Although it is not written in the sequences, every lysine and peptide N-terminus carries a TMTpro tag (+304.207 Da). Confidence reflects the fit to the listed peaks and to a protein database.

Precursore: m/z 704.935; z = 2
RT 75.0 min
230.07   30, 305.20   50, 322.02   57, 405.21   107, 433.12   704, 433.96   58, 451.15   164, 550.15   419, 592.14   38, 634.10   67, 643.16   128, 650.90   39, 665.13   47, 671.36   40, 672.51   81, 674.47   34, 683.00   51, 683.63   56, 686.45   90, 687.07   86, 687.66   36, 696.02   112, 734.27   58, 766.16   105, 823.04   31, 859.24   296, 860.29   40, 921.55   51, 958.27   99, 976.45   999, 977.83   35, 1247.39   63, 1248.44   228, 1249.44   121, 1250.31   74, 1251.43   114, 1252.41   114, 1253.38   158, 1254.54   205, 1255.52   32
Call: QPITDVK
Probability correct: 0.98
Modifications: only the fixed ones | Calculated monoisotopic mass: 1407.8583 Da | Intensity explained: 61% | Cleavages seen: 5 of 6 | Observed mass: 1407.855 Da
Peaks accounted for: 976.45 [y6], 433.12 [b1 or y1-H2O], 550.15 [y2], 859.24 [b5], 451.15 [y1], 643.16 [b3], 696.02 [precursor-H2O(2+)], 405.21 [a1], 766.16 [y4], 958.27 [b6], 665.13 [y3], 860.29 [b5+i]

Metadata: Sampled organism(s): Bacillus phage SPO1. Conditions of this sample: material: phage-infected cell lysate; extract: soluble protein after heat treatment (PISA); multiplexed conditions: buffer control, 3′3′-cGAMP 200 µM, 3′3′-cGG 200 µM; heat gradient 48–58 °C. The peptides result from digestion with trypsin. Acquired on Orbitrap Eclipse with CID. Fragments were measured at unit resolution, so match them within 0.5 m/z.